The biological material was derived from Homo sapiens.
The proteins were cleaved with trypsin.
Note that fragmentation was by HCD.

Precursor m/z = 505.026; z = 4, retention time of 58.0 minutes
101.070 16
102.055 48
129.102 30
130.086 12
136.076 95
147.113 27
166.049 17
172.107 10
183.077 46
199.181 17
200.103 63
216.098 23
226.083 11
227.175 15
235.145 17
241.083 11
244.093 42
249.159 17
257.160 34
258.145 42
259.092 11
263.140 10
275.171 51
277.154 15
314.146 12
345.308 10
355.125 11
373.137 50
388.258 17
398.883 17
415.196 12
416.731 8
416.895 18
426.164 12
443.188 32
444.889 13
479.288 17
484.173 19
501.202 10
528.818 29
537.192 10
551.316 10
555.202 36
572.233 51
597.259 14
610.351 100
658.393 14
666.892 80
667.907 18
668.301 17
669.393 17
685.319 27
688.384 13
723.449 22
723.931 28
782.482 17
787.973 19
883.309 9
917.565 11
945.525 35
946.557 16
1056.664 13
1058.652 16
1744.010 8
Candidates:
#1 AQNEEILYVLRHYIQK: firm, 99%
Elemental formula: C92H145N25O26
Theoretical neutral mass: 2016.0793 Da
Intensity explained: 75%
Bond coverage: 13 of 15
Species: Homo sapiens
Residues whose order the peaks leave open: A1-Q2, L10-R11
Labelled peaks:
ion	m/z
imm(Q)	101.070
imm(E)	102.055
y(1)-H2O	129.102
y(1)-NH3	130.086
imm(Y)	136.076
y(1)	147.113
a(2)	172.107
b(2)-NH3	183.077
internal-IL-CO	199.181
b(2)	200.103
internal-NE-CO	216.098
internal-NE-H2O	226.083
internal-IL	227.175
internal-YV-CO	235.145
internal-EE-H2O	241.083
internal-NE	244.093
internal-LY-CO	249.159
y(2)-H2O	257.160
y(2)-NH3	258.145
internal-EE	259.092
internal-YV	263.140
y(2)	275.171
internal-LY	277.154
b(3)	314.146
internal-NEE-H2O	355.125
internal-NEE	373.137
y(3)	388.258
a(4)	415.196
b(4)-NH3	426.164
b(4)	443.188
y(7)++	479.288
y(8)++	528.818
y(4)	551.316
b(5)-NH3	555.202
b(5)	572.233
y(9)++	610.351
y(10)++	666.892
b(6)	685.319
y(5)	688.384